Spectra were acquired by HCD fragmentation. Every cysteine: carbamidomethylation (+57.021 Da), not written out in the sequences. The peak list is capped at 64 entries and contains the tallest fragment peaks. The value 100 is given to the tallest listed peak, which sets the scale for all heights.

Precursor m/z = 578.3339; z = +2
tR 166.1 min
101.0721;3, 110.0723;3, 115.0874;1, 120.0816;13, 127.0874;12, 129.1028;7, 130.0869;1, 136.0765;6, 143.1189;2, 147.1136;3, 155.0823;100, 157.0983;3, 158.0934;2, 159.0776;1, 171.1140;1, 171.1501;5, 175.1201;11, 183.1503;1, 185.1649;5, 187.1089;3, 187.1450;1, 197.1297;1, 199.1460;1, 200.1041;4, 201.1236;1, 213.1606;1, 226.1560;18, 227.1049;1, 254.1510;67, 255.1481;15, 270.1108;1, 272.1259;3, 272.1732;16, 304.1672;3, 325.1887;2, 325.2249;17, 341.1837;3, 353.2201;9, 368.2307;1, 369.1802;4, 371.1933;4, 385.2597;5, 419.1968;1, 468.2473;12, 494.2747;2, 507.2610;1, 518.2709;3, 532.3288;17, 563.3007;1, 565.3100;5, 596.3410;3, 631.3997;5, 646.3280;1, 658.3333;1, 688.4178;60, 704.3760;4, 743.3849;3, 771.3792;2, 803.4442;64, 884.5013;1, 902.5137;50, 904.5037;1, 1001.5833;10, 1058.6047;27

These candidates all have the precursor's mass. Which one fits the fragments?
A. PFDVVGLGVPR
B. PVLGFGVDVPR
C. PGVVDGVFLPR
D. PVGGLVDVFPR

Final answer: C, PGVVDGVFLPR. Matching b and y ions: 4 for A, 5 for B, 14 for C and 7 for D.

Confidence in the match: secure
Annotated peaks: 175.1201 is y1; 272.1732 is y2; 385.2597 is y3; 532.3288 is y4; 631.3997 is y5; 688.4178 is y6; 803.4442 is y7; 902.5137 is y8; 1001.5833 is y9; 1058.6047 is y10; 155.0823 is b2; 254.1510 is b3; 353.2201 is b4; 468.2473 is b5; 158.0934 is y1-NH3; 255.1481 is y2-NH3; 368.2307 is y3-NH3; 507.2610 is b6-H2O; 127.0874 is a2; 226.1560 is a3; 325.2249 is a4; 129.1028 is int. GV-CO; 157.0983 is int. GV; 171.1501 is int. VV-CO; 199.1460 is int. VV; 272.1259 is int. VDG; 304.1672 is int. GVF; 371.1933 is int. GVVD; 419.1968 is int. DGVF; 120.0816 is immonium F